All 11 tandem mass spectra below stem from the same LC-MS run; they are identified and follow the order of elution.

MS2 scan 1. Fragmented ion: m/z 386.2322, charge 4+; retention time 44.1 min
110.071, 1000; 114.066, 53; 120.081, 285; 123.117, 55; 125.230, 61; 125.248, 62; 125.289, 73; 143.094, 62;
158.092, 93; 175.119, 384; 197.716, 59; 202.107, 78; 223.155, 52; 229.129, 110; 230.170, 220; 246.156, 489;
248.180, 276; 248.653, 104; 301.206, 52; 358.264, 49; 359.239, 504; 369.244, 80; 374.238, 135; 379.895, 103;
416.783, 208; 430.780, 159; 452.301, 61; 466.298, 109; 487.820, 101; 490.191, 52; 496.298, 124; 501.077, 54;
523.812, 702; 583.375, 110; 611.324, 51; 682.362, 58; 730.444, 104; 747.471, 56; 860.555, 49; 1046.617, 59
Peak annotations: 110.071 is imm(H) | 523.812 is b7++ | 359.239 is y3 | 246.156 is y2 | 175.119 is y1 | 120.081 is imm(F) | 230.170 is whole tag | 430.780 is b5++ | 374.238 is b4++ | 496.298 is y4 | 229.129 is y2-NH3 | 583.375 is b3-NH3 | 466.298 is b6++ | 248.653 is y4++ | 730.444 is b4-NH3 | 158.092 is y1-NH3 | 1046.617 is b7 | 682.362 is y6 | 747.471 is b4 | 611.324 is y5 | 860.555 is b5
Top candidate: [TMT6plex]-RLTFLADHIAR, 0.99
Modified residues: a TMT 6/10/11-plex tag on the N-terminus; Elemental formula: C67[13C]4H117N20[15N]O17; Explained intensity: 76%; Source protein: glutamine--tRNA ligase (qars1, A0A8C5C947); Location: 67-77; Stretches of unproven order: R1-F4

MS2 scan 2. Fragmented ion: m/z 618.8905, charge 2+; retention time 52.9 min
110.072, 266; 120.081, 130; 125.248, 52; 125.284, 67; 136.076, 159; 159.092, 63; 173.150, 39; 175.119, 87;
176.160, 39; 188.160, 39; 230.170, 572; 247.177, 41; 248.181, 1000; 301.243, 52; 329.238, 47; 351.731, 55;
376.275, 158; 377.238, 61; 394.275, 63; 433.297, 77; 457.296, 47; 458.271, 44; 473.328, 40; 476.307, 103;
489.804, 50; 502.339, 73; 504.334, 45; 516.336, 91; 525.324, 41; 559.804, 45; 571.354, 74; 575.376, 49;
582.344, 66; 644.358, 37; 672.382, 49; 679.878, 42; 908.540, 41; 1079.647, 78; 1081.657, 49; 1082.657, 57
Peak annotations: 230.170 is whole tag | 376.275 is y1 | 120.081 is imm(F) | 433.297 is y2 | 301.243 is a1 | 329.238 is b1 | 457.296 is b3 | 908.540 is y7
Top candidate: [TMT6plex]-VGAFTVGK[TMT6plex], 0.90
Modified residues: a TMT 6/10/11-plex tag on the N-terminus and a TMT 6/10/11-plex tag on K8; Elemental formula: C52[13C]8H99N11[15N]2O14; Explained intensity: 27%; Source protein: RAB3 GTPase activating protein subunit 2 (non-catalytic) (rab3gap2, A0A8C5B873); Location: 484-491; Stretches of unproven order: G2-A3, F4-V6

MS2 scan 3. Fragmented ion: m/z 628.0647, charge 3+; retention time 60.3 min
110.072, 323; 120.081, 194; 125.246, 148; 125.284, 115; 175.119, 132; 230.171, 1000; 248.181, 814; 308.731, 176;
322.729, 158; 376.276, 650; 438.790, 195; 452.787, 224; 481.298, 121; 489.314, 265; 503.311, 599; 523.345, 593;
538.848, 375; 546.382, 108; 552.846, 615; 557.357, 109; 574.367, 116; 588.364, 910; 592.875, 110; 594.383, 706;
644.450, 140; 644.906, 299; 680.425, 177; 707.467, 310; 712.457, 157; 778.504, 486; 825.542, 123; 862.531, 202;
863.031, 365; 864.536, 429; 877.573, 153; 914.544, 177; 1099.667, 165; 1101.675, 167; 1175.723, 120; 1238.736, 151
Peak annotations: 230.171 is whole tag | 588.364 is b7++ | 594.383 is y3 | 376.276 is y1 | 552.846 is b6++ | 503.311 is b5++ | 523.345 is y2 | 778.504 is y5 | 707.467 is y4 | 644.906 is b8++ | 452.787 is b4++ | 120.081 is imm(F) | 680.425 is b9++ | 322.729 is b2++ | 877.573 is y6 | 1238.736 is y9 | 644.450 is b2 | 481.298 is y7-NH3++ | 1175.723 is b7
Top candidate: [TMT6plex]-GK[TMT6plex]PYTVALAFK[TMT6plex], 0.99
Modified residues: a TMT 6/10/11-plex tag on the N-terminus, a TMT 6/10/11-plex tag on K2 and a TMT 6/10/11-plex tag on K11; Elemental formula: C82[13C]12H151N16[15N]3O20; Explained intensity: 61%; Source protein: 5-formyltetrahydrofolate cyclo-ligase (MTHFS, A0A8C5FEI3); Location: 209-219; Stretches of unproven order: G1-K2, P3-Y4

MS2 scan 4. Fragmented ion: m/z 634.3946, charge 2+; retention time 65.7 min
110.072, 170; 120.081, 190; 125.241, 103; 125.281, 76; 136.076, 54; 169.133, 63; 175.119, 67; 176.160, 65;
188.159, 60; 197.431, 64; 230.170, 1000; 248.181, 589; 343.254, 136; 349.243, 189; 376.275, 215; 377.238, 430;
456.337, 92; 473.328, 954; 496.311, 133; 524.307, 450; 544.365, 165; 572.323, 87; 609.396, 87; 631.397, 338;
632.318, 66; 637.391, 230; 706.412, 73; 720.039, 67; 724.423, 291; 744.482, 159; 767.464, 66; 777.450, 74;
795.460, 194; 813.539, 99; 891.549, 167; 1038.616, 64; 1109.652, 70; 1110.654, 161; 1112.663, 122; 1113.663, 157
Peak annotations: 230.170 is whole tag | 473.328 is y2 | 524.307 is b2 | 377.238 is b1 | 631.397 is y4 | 724.423 is b4 | 637.391 is b3 | 376.275 is y1 | 795.460 is b5 | 120.081 is imm(F) | 349.243 is a1 | 891.549 is y6 | 544.365 is y3 | 744.482 is y5 | 496.311 is a2 | 609.396 is a3 | 777.450 is b5-H2O | 706.412 is b4-H2O | 767.464 is a5
Top candidate: [TMT6plex]-FFISAPK[TMT6plex], 0.99
Modified residues: a TMT 6/10/11-plex tag on the N-terminus and a TMT 6/10/11-plex tag on K7; Elemental formula: C57[13C]8H100N10[15N]2O13; Explained intensity: 69%; Stretches of unproven order: none

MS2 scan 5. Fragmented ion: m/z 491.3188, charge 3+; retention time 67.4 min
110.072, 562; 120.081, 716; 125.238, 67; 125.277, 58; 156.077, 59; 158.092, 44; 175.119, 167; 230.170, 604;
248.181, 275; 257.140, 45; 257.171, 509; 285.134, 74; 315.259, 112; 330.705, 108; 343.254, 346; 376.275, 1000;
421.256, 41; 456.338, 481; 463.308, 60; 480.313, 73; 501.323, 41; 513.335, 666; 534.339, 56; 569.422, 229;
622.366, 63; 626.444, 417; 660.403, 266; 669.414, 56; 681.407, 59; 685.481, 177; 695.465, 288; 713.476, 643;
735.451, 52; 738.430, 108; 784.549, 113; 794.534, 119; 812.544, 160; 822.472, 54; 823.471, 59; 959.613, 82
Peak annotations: 376.275 is y1 | 120.081 is imm(F) | 513.335 is y2 | 713.476 is b5 | 230.170 is whole tag | 110.072 is imm(H) | 257.171 is y2++ | 456.338 is b2 | 626.444 is b4 | 343.254 is b1 | 695.465 is b5-H2O | 660.403 is y3 | 569.422 is b3 | 685.481 is a5 | 812.544 is b6 | 794.534 is b6-H2O | 784.549 is a6 | 315.259 is a1 | 330.705 is y3++ | 959.613 is b7 | 285.134 is int. FH | 257.140 is int. FH-CO
Top candidate: [TMT6plex]-LLIGSVFHK[TMT6plex], 0.99
Modified residues: a TMT 6/10/11-plex tag on the N-terminus and a TMT 6/10/11-plex tag on K9; Elemental formula: C65[13C]8H120N14[15N]2O15; Explained intensity: 85%; Source protein: Paraoxonase (A0A8C4Z960); Location: 342-350; Stretches of unproven order: none

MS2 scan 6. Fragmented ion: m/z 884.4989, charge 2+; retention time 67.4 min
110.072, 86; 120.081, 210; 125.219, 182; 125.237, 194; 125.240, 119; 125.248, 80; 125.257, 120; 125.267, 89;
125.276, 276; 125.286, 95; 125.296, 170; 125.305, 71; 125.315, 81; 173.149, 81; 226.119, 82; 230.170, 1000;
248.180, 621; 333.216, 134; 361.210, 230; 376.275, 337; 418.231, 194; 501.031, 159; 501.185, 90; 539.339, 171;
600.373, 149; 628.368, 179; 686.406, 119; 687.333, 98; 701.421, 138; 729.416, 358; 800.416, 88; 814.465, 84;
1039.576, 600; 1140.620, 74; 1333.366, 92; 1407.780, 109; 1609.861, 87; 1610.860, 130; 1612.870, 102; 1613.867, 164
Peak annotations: 230.170 is whole tag | 1039.576 is y6 | 729.416 is b5 | 376.275 is y1 | 361.210 is b1 | 120.081 is imm(F) | 418.231 is b2 | 628.368 is b4 | 539.339 is y2 | 600.373 is a4 | 701.421 is a5 | 333.216 is a1 | 686.406 is y3 | 1407.780 is y10 | 814.465 is y4 | 1140.620 is y7
Top candidate: [TMT6plex]-MGPLTPQQFYK[TMT6plex], 0.99
Modified residues: a TMT 6/10/11-plex tag on the N-terminus and a TMT 6/10/11-plex tag on K11; Elemental formula: C77[13C]8H132N16[15N]2O20S; Explained intensity: 55%; Source protein: Bleomycin hydrolase (BLMH, A0A8C5BWH2); Location: 248-258; Stretches of unproven order: P3-L4, P6-Q7

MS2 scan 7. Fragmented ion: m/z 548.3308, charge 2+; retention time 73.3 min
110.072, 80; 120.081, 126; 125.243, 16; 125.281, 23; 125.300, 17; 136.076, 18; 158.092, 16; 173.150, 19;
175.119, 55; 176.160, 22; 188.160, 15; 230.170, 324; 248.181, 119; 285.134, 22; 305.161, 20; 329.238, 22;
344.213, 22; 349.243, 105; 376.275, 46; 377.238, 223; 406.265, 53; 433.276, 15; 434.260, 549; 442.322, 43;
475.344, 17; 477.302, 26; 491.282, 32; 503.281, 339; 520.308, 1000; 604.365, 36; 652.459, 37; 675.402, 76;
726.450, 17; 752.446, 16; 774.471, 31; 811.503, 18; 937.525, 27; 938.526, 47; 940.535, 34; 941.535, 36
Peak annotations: 230.170 is whole tag | 120.081 is imm(F) | 675.402 is b4 | 175.119 is y1 | 604.365 is b3 | 491.282 is b2 | 774.471 is b5 | 344.213 is b1 | 305.161 is y2-NH3 | 158.092 is y1-NH3 | 752.446 is y6
Top candidate: [TMT6plex]-NFLAVFR, 0.90
Modified residues: a TMT 6/10/11-plex tag on the N-terminus; Elemental formula: C50[13C]4H83N12[15N]O11; Explained intensity: 20%; Source protein: tRNA (guanine-N(7)-)-methyltransferase (METTL1, A0A8C4YWF8); Location: 230-236; Stretches of unproven order: none

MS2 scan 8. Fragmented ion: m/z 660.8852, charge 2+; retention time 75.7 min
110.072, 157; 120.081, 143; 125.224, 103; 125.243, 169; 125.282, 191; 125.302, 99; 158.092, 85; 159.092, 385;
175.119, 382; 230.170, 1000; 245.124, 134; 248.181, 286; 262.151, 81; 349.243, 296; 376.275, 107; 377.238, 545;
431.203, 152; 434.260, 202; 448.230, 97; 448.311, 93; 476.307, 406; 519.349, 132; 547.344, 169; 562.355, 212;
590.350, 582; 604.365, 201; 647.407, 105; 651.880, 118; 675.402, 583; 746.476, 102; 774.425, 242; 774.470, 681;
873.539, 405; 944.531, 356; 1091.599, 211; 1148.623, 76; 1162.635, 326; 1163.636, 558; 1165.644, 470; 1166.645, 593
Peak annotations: 230.170 is whole tag | 774.470 is b6 | 675.402 is b5 | 377.238 is b1 | 873.539 is b7 | 159.092 is imm(W) | 175.119 is y1 | 944.531 is y9 | 349.243 is a1 | 774.425 is y7 | 434.260 is b2 | 604.365 is b4 | 547.344 is b3 | 431.203 is y3-NH3 | 120.081 is imm(F) | 245.124 is y2-NH3 | 519.349 is a3 | 651.880 is prec-H2O++ | 647.407 is a5 | 746.476 is a6 | 448.230 is y3 | 158.092 is y1-NH3 | 262.151 is y2
Top candidate: [TMT6plex]-FGLGAVVWSR, 0.99
Modified residues: a TMT 6/10/11-plex tag on the N-terminus; Elemental formula: C60[13C]4H98N15[15N]O14; Explained intensity: 59%; Source protein: Aldehyde dehydrogenase 8 family, member A1 (ALDH8A1, A0A8C5C8A6); Location: 620-629; Stretches of unproven order: none

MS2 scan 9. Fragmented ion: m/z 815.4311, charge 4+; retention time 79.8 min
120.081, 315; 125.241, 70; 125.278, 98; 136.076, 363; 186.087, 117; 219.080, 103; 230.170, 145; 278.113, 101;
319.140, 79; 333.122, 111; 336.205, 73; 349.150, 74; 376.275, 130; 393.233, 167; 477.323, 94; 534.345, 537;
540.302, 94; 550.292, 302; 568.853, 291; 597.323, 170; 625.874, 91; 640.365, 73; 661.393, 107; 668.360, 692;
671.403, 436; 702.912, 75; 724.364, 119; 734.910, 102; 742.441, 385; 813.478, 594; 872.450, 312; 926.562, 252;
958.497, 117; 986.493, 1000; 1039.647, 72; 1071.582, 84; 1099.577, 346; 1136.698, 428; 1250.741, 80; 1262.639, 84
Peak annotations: 986.493 is b7 | 668.360 is b4 | 813.478 is y6 | 534.345 is y3 | 671.403 is y4 | 1136.698 is y9 | 742.441 is y5 | 136.076 is imm(Y) | 1099.577 is b8 | 120.081 is imm(F) | 872.450 is b6 | 568.853 is y9++ | 926.562 is y7 | 597.323 is b3 | 393.233 is b1 | 230.170 is whole tag | 376.275 is y1 | 958.497 is a7 | 186.087 is int. NA | 333.122 is int. M[Oxidation]AN | 661.393 is y11++ | 219.080 is int. M[Oxidation]A | 734.910 is y12++ | 278.113 is int. YN | 540.302 is b2 | 477.323 is y2 | 625.874 is y10++ | 1071.582 is a8 | 1262.639 is b9 | 1250.741 is y10 | 319.140 is int. FGN | 702.912 is y12-CH4SO++ | 349.150 is int. YNA | 640.365 is a4 | 336.205 is y4++ | 1039.647 is y8
Top candidate: [TMT6plex]-YFGAFGNLYNAETIM[Oxidation]ANPLIAAHGTK[TMT6plex], 0.99
Modified residues: a TMT 6/10/11-plex tag on the N-terminus, oxidation on M15 and a TMT 6/10/11-plex tag on K26; Elemental formula: C144[13C]8H230N34[15N]2O41S; Explained intensity: 93%; Stretches of unproven order: F5-G6, N10-I14

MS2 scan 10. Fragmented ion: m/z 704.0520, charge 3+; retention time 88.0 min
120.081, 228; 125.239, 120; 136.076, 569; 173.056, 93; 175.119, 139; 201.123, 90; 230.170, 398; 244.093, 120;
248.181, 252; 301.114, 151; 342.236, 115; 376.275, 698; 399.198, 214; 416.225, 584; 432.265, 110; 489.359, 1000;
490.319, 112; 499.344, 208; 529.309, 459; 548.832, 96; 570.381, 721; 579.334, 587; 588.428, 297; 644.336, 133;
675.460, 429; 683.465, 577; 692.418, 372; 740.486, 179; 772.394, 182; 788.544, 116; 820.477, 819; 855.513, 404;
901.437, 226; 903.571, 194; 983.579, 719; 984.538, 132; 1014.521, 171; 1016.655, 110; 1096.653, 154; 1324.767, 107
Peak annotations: 820.477 is b5 | 579.334 is b3 | 416.225 is y4 | 136.076 is imm(Y) | 529.309 is y5 | 230.170 is whole tag | 692.418 is b4 | 120.081 is imm(F) | 901.437 is y8 | 399.198 is y4-NH3 | 772.394 is y7 | 1014.521 is y9 | 175.119 is y1 | 644.336 is y6 | 432.265 is b2
Top candidate: [TMT6plex]-TTFIQYLLEQDIPGSR, 0.99
Modified residues: a TMT 6/10/11-plex tag on the N-terminus; Elemental formula: C93[13C]4H153N22[15N]O29; Explained intensity: 42%; Source protein: Uncharacterized protein (ehd2b, A0A8C4ZGV8); Location: 70-85; Stretches of unproven order: T1-T2, Y6-L7, P13-S15

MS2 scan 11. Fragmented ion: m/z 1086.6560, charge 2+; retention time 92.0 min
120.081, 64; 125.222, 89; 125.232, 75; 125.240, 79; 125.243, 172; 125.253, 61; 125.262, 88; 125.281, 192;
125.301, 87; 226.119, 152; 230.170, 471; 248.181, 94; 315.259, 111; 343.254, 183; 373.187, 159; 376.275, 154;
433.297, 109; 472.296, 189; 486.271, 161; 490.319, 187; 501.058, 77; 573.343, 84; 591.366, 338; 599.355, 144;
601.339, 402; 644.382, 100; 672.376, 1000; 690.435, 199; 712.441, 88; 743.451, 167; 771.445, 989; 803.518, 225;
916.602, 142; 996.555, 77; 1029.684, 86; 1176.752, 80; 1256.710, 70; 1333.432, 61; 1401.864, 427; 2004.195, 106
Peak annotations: 672.376 is b4 | 771.445 is b5 | 230.170 is whole tag | 1401.864 is y11 | 601.339 is b3 | 591.366 is y4 | 803.518 is y6 | 690.435 is y5 | 472.296 is b2 | 490.319 is y3 | 343.254 is b1 | 743.451 is a5 | 486.271 is int. PQFL | 373.187 is int. PQF | 376.275 is y1 | 226.119 is int. PQ | 599.355 is int. PQFLI | 916.602 is y7 | 315.259 is a1 | 433.297 is y2 | 644.382 is a4 | 712.441 is int. PQFLIL | 1029.684 is y8 | 573.343 is a3 | 1176.752 is y9 | 996.555 is b7 | 1256.710 is b9 | 120.081 is imm(F)
Top candidate: [TMT6plex]-IEEAVPQFLILVTGGK[TMT6plex], 0.99
Modified residues: a TMT 6/10/11-plex tag on the N-terminus and a TMT 6/10/11-plex tag on K16; Elemental formula: C96[13C]8H172N20[15N]2O27; Explained intensity: 85%; Source protein: Collagen type VI alpha 3 chain (COL6A3, A0A8C5FDT2); Location: 1559-1574; Stretches of unproven order: P6-Q7

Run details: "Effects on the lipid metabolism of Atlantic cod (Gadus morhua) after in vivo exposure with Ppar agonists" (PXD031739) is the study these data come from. This one is from Gadus morhua. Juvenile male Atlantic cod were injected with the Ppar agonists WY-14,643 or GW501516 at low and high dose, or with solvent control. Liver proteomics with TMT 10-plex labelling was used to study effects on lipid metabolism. Conditions of this sample: material: liver. The sample was digested using trypsin. Setup: Q Exactive, HCD.